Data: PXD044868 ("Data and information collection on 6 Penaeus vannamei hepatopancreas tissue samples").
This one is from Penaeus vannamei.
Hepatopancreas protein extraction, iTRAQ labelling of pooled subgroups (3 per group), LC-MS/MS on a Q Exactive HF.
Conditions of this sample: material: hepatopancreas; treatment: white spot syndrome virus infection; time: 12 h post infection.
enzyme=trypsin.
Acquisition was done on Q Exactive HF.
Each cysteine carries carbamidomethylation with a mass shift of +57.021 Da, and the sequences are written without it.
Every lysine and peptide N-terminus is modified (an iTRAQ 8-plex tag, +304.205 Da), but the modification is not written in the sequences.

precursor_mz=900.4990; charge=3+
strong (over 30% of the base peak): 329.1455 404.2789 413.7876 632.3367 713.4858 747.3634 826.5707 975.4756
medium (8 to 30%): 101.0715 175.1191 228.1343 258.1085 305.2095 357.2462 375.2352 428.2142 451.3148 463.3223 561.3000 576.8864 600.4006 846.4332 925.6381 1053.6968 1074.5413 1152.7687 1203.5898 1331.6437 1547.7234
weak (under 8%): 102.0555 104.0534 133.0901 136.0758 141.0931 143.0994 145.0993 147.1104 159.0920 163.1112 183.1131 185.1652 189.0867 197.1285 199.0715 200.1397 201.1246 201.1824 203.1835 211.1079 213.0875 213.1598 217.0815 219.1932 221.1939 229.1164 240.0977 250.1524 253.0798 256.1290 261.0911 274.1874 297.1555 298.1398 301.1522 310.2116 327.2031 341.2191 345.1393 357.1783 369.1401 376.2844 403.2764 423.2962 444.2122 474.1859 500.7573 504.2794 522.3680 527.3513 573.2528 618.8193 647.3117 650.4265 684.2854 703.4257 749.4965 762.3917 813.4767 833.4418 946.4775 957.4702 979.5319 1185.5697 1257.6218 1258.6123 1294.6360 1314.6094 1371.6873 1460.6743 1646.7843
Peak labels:
175.12,y1
274.19,y2
375.24,y3
504.28,y4
561.30,y5
632.34,y6
747.36,y7
846.43,y8
975.48,y9
1074.54,y10
1203.59,y11
1331.64,y12
1460.67,y13
1547.72,y14
1646.78,y15
404.28,b1
600.40,b3
713.49,b4
826.57,b5
925.64,b6
1053.70,b7
1152.77,b8
957.47,y9-H2O
1185.57,y11-H2O
1314.61,y12-NH3
376.28,a1
183.11,internal-TV-H2O
185.17,internal-VI-CO
189.09,internal-SE-CO
197.13,internal-PV
199.07,internal-SE-H2O
200.14,internal-VQ-CO
201.12,internal-TV
211.11,internal-EV-H2O
213.16,internal-VI
217.08,internal-SE
228.13,internal-VQ
229.12,internal-EV
240.10,internal-EQ-H2O
258.11,internal-EQ
310.21,internal-PVI
327.20,internal-VQV
341.22,internal-IVQ
345.14,internal-SEQ
357.18,internal-QEV
423.30,internal-PVII
444.21,internal-QVSE
474.19,internal-SEQE
522.37,internal-PVIIV
650.43,internal-PVIIVQ
101.07,imm Q
102.06,imm E
Peptide: VPVIIVQVSEQEVEVN(deam)AGETVR
Reliability: very strong
Monoisotopic mass: 2698.4696 Da | Precursor error: +2.1 ppm | Share of listed intensity explained: 67% | Organism: Penaeus vannamei